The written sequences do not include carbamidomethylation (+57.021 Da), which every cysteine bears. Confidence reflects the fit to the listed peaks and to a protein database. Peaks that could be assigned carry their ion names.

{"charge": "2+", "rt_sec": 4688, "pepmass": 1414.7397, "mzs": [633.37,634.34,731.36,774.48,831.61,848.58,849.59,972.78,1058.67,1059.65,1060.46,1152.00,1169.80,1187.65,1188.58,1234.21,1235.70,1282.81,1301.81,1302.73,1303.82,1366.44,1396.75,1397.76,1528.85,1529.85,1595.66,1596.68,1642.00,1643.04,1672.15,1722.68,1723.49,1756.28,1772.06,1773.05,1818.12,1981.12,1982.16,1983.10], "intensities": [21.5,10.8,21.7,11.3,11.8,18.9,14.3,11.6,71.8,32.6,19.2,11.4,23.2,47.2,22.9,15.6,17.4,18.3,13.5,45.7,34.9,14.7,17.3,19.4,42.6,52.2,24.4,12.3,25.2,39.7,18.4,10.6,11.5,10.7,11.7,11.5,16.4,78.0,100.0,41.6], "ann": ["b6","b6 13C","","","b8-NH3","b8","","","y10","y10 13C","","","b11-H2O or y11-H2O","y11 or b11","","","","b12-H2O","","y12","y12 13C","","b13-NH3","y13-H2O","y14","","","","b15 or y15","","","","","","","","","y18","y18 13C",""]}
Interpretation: FAMALVSQPELIILDEPTTGLDVEAR - high, 90%
Modified residues: none; Elemental formula: C126H206N30O41S; Error: -1.0 ppm; Backbone bonds with an ion: 5 of 25; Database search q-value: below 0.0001

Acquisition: Source organism: Cutibacterium granulosum DSM 20700. Digestion protease: trypsin. Instrument: Orbitrap Fusion Lumos (fragmentation by CID). The fragment scans are low resolution (about ±0.5 m/z).